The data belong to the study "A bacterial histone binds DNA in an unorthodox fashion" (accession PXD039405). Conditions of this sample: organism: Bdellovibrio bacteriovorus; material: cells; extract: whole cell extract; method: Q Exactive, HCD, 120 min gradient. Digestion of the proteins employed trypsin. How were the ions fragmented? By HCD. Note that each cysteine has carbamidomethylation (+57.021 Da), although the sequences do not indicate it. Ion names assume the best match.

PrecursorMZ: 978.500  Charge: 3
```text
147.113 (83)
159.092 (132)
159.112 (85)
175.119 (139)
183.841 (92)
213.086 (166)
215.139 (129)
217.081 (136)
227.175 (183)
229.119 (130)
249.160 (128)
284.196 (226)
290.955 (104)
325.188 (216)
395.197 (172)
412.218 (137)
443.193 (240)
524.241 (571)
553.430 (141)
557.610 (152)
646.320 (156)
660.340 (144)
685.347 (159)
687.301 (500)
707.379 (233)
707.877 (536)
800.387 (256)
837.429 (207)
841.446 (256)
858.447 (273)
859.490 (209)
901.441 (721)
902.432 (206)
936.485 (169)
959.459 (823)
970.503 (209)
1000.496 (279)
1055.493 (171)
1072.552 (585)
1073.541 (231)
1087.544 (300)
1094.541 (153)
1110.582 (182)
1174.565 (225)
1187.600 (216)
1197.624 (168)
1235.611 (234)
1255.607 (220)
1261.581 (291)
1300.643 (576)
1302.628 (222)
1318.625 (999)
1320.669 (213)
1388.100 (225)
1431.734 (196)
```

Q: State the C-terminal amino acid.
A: Residue: lysine (K).

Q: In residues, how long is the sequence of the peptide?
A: 27 residues long.

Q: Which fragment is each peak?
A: 147.113 = y(1) +K, 395.197 = y(3) +M(ox)T, 524.241 = y(4) +E, 687.301 = y(5) +Y, 800.387 = y(6) +L, 901.441 = y(7) +T, 1000.496 = y(8) +V, 1087.544 = y(9) +S, 1174.565 = y(10) +S, 1261.581 = y(11) +S, 1318.625 = y(12) +G, 284.196 = b(3) +LGI, 1431.734 = b(13), 1235.611 = y(23)-17^2+, 841.446 = b(8)-17, 1300.643 = b(12)-18, 213.086 = PD internal, 215.139 = TL internal, 325.188 = PLN internal, 412.218 = SPLN internal

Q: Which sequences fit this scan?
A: LGIYSPLNPDFTLALGSSSVTLYEM(ox)TK
Assignment confidence: very high, 99%

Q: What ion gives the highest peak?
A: That's y(12) at m/z 1318.625, in other words the last 12 residues (GSSSVTLYEMTK), charge 1+.

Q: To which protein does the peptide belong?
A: Penicillin-binding protein 1A (B9G79_17495, A0A1Z3NCN7, Bdellovibrio bacteriovorus), residues 617 to 643; it is shared, with other genes numbering 2.